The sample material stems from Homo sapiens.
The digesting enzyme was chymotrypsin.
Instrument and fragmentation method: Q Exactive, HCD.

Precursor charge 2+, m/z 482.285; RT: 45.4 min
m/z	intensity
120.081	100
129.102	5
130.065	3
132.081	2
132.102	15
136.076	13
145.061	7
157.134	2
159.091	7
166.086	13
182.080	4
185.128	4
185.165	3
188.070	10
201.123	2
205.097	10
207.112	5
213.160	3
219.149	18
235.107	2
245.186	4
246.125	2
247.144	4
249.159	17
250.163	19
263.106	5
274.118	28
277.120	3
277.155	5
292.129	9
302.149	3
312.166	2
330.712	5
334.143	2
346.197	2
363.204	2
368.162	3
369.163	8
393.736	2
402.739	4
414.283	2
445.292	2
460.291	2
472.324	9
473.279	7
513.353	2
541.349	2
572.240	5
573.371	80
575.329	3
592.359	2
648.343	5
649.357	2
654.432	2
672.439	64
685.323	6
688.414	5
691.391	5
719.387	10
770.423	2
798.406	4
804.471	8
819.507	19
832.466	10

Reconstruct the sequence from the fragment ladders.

Given a precursor m/z of 482.285 and a charge of 2+, the neutral mass equals 962.555 Da.

y ions read from the C-terminal end; the starting point is water plus a proton (19.018):
y1 132.102: +113.084 = L/I
y2 245.186: +113.084 = L/I
y4 472.324: +227.138 = a gap that could be A + R, or L/I + N, or Q + V
y5 573.371: +101.047 = T
y6 672.439: +99.068 = V
y7 819.507: +147.068 = F
Last y -> MH+ (whole peptide): 144.06 = a gap that could be G + S

b series, reading in from the N-terminus, initial value a proton (1.007):
b2 145.061: +144.054 = a gap that could be G + S
b3 292.129: +147.068 = F
b? 648.343: +356.214 = an unread stretch
b? 719.387: +71.044 = A
b? 832.466: +113.079 = L/I
The last b ion falls 113.09 short of MH+ minus water, which corresponds to L/I

Between the cleavages of b 648.343 and y 472.324, by the precursor mass: 156.10 = R

What the steps support is [144.054 Da]FVTRALL; they leave the rest open. Mass does not tell L from I, so L stands for either.

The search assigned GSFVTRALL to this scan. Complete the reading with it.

144.054 = GS (calculated 144.053)
The peptide's calculated mass is 962.555 Da.

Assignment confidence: near certain, 99%
Matched peaks: 120.08 (immonium F); 132.10 (y1+); 145.06 (b2+); 157.13 (int AL-CO); 185.13 (int AL); 201.12 (int VT); 207.11 (int SF-CO); 219.15 (int FV-CO); 235.11 (int SF); 245.19 (y2+); 247.14 (int FV); 274.12 (b3-H2O+); 292.13 (b3+); 472.32 (y4+); 473.28 (precursor-H2O++); 573.37 (y5+); 648.34 (b6+); 654.43 (y6-H2O+); 672.44 (y6+); 691.39 (a7+); 719.39 (b7+); 804.47 (a8+); 819.51 (y7+); 832.47 (b8+)